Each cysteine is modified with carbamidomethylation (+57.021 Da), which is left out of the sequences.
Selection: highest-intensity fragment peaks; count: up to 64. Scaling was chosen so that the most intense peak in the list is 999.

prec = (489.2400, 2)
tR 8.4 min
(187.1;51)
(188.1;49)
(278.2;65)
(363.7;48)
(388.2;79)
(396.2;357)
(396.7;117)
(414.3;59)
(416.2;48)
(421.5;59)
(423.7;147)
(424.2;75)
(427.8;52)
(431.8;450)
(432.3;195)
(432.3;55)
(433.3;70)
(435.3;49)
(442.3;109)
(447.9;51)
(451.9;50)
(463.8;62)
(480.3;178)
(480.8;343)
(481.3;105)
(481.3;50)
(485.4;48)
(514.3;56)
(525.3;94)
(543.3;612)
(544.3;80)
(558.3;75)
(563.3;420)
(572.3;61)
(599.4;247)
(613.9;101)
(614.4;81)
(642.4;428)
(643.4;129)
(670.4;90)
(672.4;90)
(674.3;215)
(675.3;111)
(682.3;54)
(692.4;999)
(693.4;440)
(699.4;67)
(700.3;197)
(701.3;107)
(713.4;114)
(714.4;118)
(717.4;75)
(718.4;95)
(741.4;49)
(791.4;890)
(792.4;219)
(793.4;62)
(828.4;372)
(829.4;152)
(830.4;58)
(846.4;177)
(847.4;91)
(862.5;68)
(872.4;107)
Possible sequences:
1. DAVEREKM (prob. 0.99)
Modified residues: none
Formula: C39H68N12O15S
Calculated monoisotopic mass: 976.4648 Da
Explained intensity: 51%
Backbone bonds with an ion: 6 of 7
Protein's organism: Homo sapiens
Precursor neutral mass: 976.465 Da
Order not shown by the fragments: R5-E6
Peak assignments:
b2	187.1
y2	278.2
y6++	396.2
y7++	431.8
parent-H2O++	480.3
y4	563.3
a6	672.4
y5-H2O	674.3
b6-H2O	682.3
y5	692.4
y5 isotope	693.4
b6	700.3
b6 isotope	701.3
y6	791.4
y6 isotope	792.4
b7	828.4
b7 isotope	829.4
y7	862.5

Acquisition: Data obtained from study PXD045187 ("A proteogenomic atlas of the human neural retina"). Species sampled: Homo sapiens. Proteogenomic atlas of the healthy human neural retina, combining long-read RNA sequencing, whole-genome sequencing and shotgun proteomics to find novel transcript and protein isoforms. Neural retina from three donors without visual impairment was digested with several proteases to maximise coverage and searched against a custom database of predicted novel open reading frames. Retina homogenised, reduced/alkylated, in-solution digestion with trypsin, chymotrypsin or LysC+AspN; Evosep One C18 (30 samples/day), timsTOF Pro 2, positive mode dda-PASEF. Conditions of this sample: material: neural retina; clinical group: healthy (no visual impairment). Digestion: chymotrypsin. Which instrument? timsTOF Pro 2. The fragment scans are low resolution (about ±0.5 m/z).